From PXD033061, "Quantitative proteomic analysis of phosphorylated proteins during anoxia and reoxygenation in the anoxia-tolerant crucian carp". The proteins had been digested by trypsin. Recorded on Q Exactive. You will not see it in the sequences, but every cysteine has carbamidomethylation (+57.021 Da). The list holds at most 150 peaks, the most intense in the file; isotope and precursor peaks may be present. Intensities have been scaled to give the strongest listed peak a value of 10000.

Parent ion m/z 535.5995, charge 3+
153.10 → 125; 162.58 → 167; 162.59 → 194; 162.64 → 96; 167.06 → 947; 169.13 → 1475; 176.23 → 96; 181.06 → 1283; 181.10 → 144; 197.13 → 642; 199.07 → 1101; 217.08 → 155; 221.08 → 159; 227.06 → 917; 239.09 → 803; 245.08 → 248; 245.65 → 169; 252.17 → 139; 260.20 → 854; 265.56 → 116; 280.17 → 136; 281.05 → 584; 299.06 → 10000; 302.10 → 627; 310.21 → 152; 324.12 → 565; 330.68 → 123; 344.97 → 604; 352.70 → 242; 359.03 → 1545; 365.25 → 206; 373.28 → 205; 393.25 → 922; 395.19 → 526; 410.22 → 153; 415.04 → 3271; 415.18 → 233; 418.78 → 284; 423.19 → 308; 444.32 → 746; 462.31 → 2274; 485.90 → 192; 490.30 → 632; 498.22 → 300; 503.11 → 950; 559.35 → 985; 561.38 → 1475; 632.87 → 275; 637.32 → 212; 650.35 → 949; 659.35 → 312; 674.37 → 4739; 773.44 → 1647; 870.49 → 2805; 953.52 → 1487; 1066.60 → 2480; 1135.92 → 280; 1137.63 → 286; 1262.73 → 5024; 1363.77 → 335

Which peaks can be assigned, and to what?
a2 217.08, b2-18 227.06, b2 245.08, y2 260.20, int. DDA 302.10, int. PVL 310.21, b3-18 324.12, y3 373.28, int. DDAI 415.18, b4-18 423.19, y4 444.32, int. PVDDA 498.22, y5 559.35, b6-98 637.32, y6 674.37, y7 773.44, y8 870.49, y9-98 953.52, y10-98 1066.60, y12-98 1262.73

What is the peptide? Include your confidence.
EDPVLT(+79.97)PVDDAIIK (confidence 99%)

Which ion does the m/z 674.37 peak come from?
The peak at m/z 674.37 comes from y6, that is, the last 6 residues (DDAIIK), charge 1+.